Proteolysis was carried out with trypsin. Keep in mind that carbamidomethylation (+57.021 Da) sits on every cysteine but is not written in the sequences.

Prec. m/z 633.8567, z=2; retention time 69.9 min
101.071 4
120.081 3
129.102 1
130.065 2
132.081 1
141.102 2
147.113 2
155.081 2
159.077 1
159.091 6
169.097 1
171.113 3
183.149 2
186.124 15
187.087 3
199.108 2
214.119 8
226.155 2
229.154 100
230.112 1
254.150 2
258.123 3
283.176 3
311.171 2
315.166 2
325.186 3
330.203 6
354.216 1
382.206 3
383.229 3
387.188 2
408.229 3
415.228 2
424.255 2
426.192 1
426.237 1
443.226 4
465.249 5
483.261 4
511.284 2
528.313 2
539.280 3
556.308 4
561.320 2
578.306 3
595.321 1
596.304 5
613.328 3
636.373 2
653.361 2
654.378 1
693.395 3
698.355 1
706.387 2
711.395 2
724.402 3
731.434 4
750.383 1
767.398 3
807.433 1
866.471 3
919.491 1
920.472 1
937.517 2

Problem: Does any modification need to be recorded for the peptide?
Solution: The answer is no.

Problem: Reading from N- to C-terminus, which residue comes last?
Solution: Residue: leucine or isoleucine (L/I).

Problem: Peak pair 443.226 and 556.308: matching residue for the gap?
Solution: A residue mass of 113.084, that of leucine or isoleucine (L/I), matches the observed gap of 113.082.

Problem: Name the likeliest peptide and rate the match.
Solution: NVTGALGPGVATPL (confidence 0.99)

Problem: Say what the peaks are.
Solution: 155.081 GP internal; 159.077 TG internal; 171.113 LG internal; 186.124 a2; 199.108 TP internal; 214.119 b2; 229.154 y2; 230.112 TGA internal; 254.150 PGV internal; 311.171 GPGV internal; 315.166 b3; 325.186 LGPG internal; 330.203 y3; 383.229 y4-18; 415.228 a5; 426.192 b5-17; 426.237 PGVAT internal; 443.226 b5; 528.313 a6; 539.280 b6-17; 556.308 b6; 595.321 b7-18; 596.304 b7-17; 613.328 b7; 636.373 y7-18; 654.378 y7; 693.395 y8-18; 711.395 y8; 750.383 b9-17; 767.398 b9; 866.471 b10; 919.491 b11-18; 920.472 b11-17; 937.517 b11

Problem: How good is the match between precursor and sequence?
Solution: Theoretical m/z 633.8563; mass error +0.7 ppm.

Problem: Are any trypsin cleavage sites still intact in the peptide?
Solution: Missed cleavages: none.

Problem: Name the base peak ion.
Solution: The peak at m/z 229.154 belongs to y2, i.e. the last 2 residues (PL), charge 1+.